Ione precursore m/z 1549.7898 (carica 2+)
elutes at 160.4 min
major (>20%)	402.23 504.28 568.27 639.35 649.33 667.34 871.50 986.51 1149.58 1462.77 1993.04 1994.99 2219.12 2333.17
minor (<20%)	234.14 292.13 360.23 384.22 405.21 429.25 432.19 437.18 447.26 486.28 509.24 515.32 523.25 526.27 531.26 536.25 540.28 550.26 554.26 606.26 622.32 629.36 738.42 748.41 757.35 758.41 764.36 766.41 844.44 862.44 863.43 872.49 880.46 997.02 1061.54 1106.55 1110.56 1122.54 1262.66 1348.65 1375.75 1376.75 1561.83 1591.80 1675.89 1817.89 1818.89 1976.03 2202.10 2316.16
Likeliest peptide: VYGSFLVNPEPGYNVSLLYDLENLPASK
Assignment confidence: firm, 99%
Modifications: none
Calculated monoisotopic mass: 3097.5648 Da
Precursor error: +0.1 ppm
Bond coverage: 19 of 27
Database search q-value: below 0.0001
Protein's organism: Mus musculus
Neutral mass: 3097.565 Da
Residues the ladder does not order: V1-F5, P11-Y13, P25-A26, S27-K28
Identified fragments: 234.14: y2; 292.13: internal GSF; 360.23: internal FLV; 384.22: y4-18; 402.23: y4; 405.21: internal GSFL; 432.19: internal PGYN; 447.26: internal SFLV; 515.32: y5; 526.27: a5; 531.26: internal PGYNV; 536.25: b5-18; 554.26: b5; 629.36: y6; 639.35: a6; 649.33: b6-18; 667.34: b6; 738.42: a7; 748.41: b7-18; 758.41: y7; 766.41: b7; 862.44: b8-18; 863.43: b8-17; 871.50: y8; 880.46: b8; 986.51: y9; 997.02: y18^2+; 1061.54: y19^2+; 1106.55: b10; 1149.58: y10; 1262.66: y11; 1375.75: y12; 1376.75: y12 isotope; 1462.77: y13; 1561.83: y14; 1675.89: y15; 1818.89: b17-18; 1993.04: y18; 2202.10: y20-17; 2219.12: y20; 2316.16: y21-17; 2333.17: y21

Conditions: Origin (species): Mus musculus. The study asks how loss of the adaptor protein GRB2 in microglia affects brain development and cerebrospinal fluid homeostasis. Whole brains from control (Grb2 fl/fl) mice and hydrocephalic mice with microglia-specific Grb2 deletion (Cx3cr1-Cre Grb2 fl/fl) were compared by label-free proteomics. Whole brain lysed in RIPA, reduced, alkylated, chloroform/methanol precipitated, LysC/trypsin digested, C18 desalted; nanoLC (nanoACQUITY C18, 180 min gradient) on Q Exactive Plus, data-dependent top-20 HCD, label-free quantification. The sample: material: whole brain; genotype: wild type (Grb2 fl/fl control). The peptides come from proteins digested with trypsin. Peptides were fragmented with HCD and the spectra were recorded on Q Exactive Plus.